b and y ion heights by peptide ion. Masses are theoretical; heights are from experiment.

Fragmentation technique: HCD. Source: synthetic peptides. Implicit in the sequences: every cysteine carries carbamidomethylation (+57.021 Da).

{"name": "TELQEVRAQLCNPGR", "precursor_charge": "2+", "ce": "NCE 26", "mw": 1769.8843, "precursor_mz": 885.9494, "peaks": [[175.119, 160, "y1"], [231.098, 70, "b2"], [329.193, 240, "y3"], [443.236, 50, "y4"], [536.277, 70, "y9^2"], [585.812, 539, "y10^2"], [601.283, 90, "b5"], [700.351, 60, "b6"], [716.351, 70, "y6"], [770.904, 999, "y13^2"], [856.452, 60, "b7"], [915.447, 160, "y8"], [1055.548, 90, "b9"], [1168.632, 110, "b10"], [1328.663, 70, "b11"], [1442.706, 200, "b12"], [1596.780, 70, "b14"]]}

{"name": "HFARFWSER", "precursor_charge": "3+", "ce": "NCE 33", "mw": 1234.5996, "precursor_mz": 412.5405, "peaks": [[175.119, 280, "y1"], [256.640, 40, "b4^2"], [285.135, 120, "b2"], [304.162, 30, "y2"], [391.194, 170, "y3"], [440.725, 30, "y6^2"], [466.730, 10, "b7^2"], [476.243, 320, "y7^2"], [549.778, 999, "y8^2"], [577.273, 130, "y4"], [724.341, 130, "y5"]]}

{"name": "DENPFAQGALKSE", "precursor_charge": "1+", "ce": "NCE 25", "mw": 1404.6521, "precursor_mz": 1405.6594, "peaks": [[359.120, 90, "b3"], [363.187, 90, "y3"], [456.173, 60, "b4"], [476.271, 90, "y4"], [547.309, 90, "y5"], [603.241, 130, "b5"], [604.330, 699, "y6"], [674.278, 350, "b6"], [732.389, 420, "y7"], [802.337, 400, "b7"], [803.426, 420, "y8"], [859.358, 300, "b8"], [930.395, 999, "b9"], [1043.479, 779, "b10"], [1047.547, 819, "y10"], [1161.590, 290, "y11"], [1171.574, 140, "b11"], [1258.606, 509, "b12"], [1290.632, 260, "y12"]]}

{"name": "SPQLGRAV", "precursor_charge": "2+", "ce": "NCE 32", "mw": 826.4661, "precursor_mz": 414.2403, "peaks": [[118.086, 60, "y1"], [185.092, 250, "b2"], [189.123, 40, "y2"], [313.151, 80, "b3"], [345.224, 40, "y3"], [370.724, 509, "y7^2"], [402.246, 679, "y4"], [426.235, 20, "b4"], [515.330, 999, "y5"], [643.389, 959, "y6"], [740.441, 70, "y7"]]}

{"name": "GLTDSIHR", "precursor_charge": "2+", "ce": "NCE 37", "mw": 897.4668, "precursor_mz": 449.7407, "peaks": [[171.113, 320, "b2"], [175.119, 609, "y1"], [256.651, 60, "y4^2"], [272.160, 40, "b3"], [312.178, 350, "y2"], [314.164, 50, "y5^2"], [364.688, 50, "y6^2"], [425.262, 170, "y3"], [512.294, 999, "y4"], [627.321, 569, "y5"], [728.369, 759, "y6"]]}

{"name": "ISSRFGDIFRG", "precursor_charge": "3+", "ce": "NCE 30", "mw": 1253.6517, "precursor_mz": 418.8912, "peaks": [[201.123, 20, "b2"], [379.209, 20, "y3"], [492.293, 90, "y4"], [527.775, 190, "y9^2"], [571.291, 999, "y10^2"], [664.341, 20, "y6"], [763.373, 20, "b7"], [811.410, 40, "y7"]]}

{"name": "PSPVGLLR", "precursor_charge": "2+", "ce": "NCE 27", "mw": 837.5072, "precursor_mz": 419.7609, "peaks": [[175.119, 30, "y1"], [185.092, 330, "b2"], [288.203, 10, "y2"], [327.719, 999, "y6^2"], [371.235, 90, "y7^2"], [381.213, 10, "b4"], [401.287, 10, "y3"], [458.309, 360, "y4"], [557.377, 160, "y5"], [654.430, 779, "y6"], [741.462, 220, "y7"]]}

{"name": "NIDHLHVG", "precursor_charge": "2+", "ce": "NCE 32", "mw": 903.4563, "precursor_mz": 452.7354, "peaks": [[175.108, 460, "y2"], [228.134, 190, "b2"], [281.658, 160, "y5^2"], [312.167, 999, "y3"], [339.172, 100, "y6^2"], [365.685, 370, "b6^2"], [395.714, 230, "y7^2"], [415.219, 30, "b7^2"], [425.251, 240, "y4"], [480.220, 250, "b4"], [562.310, 330, "y5"], [593.304, 410, "b5"], [677.337, 829, "y6"], [730.363, 480, "b6"], [790.421, 60, "y7"]]}

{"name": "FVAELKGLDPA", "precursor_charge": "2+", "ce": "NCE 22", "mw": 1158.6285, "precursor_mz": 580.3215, "peaks": [[187.108, 529, "y2"], [247.144, 500, "b2"], [302.135, 120, "y3"], [318.181, 80, "b3"], [447.224, 60, "b4"], [457.253, 40, "y9^2"], [472.240, 20, "y5"], [487.271, 20, "b9^2"], [506.787, 30, "y10^2"], [535.798, 40, "b10^2"], [560.308, 50, "b5"], [600.335, 80, "y6"], [688.403, 30, "b6"], [713.419, 130, "y7"], [842.462, 120, "y8"], [858.508, 120, "b8"], [913.499, 999, "y9"], [973.535, 539, "b9"], [1012.567, 30, "y10"]]}

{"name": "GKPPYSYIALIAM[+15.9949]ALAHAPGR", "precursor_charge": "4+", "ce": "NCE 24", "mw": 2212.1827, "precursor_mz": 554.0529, "peaks": [[186.124, 270, "b2"], [304.667, 20, "y6^2"], [315.666, 20, "b6^2"], [329.193, 40, "y3"], [337.512, 20, "y10^3"], [375.206, 110, "y11^3"], [396.727, 10, "y8^2"], [397.198, 30, "b7^2"], [400.230, 40, "y4"], [412.901, 110, "y12^3"], [436.580, 60, "y13^3"], [453.740, 70, "b8^2"], [470.245, 130, "y9^2"], [474.275, 40, "y14^3"], [489.258, 70, "b9^2"], [505.764, 729, "y10^2"], [528.629, 10, "y15^3"], [537.289, 50, "y5"], [543.293, 20, "b5"], [545.800, 50, "b10^2"], [562.306, 999, "y11^2"], [602.342, 10, "b11^2"], [608.326, 20, "y6"], [618.848, 619, "y12^2"], [630.325, 40, "b6"], [654.366, 929, "y13^2"], [676.696, 230, "y19^3"], [710.908, 100, "y14^2"], [793.388, 210, "b7"], [906.472, 160, "b8"], [907.487, 40, "b17^2"], [977.509, 150, "b9"], [1090.593, 90, "b10"]]}

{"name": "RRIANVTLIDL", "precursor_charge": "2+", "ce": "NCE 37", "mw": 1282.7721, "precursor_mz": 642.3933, "peaks": [[132.102, 50, "y1"], [247.129, 150, "y2"], [306.190, 70, "b5^2"], [313.210, 20, "b2"], [355.725, 80, "b6^2"], [360.213, 30, "y3"], [406.248, 519, "b7^2"], [462.791, 639, "b8^2"], [497.331, 30, "b4"], [519.333, 280, "b9^2"], [576.846, 999, "b10^2"], [710.442, 30, "b6"], [811.490, 40, "b7"], [924.574, 170, "b8"], [1037.658, 20, "b9"]]}

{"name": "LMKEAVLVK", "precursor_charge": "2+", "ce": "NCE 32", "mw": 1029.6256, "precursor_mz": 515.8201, "peaks": [[147.113, 999, "y1"], [245.132, 130, "b2"], [246.181, 340, "y2"], [359.265, 160, "y3"], [373.227, 110, "b3"], [393.758, 509, "y7^2"], [458.334, 80, "y4"], [502.269, 130, "b4"], [529.371, 220, "y5"], [573.307, 100, "b5"], [658.413, 450, "y6"], [672.375, 220, "b6"], [785.459, 240, "b7"], [786.508, 729, "y7"], [917.549, 180, "y8"]]}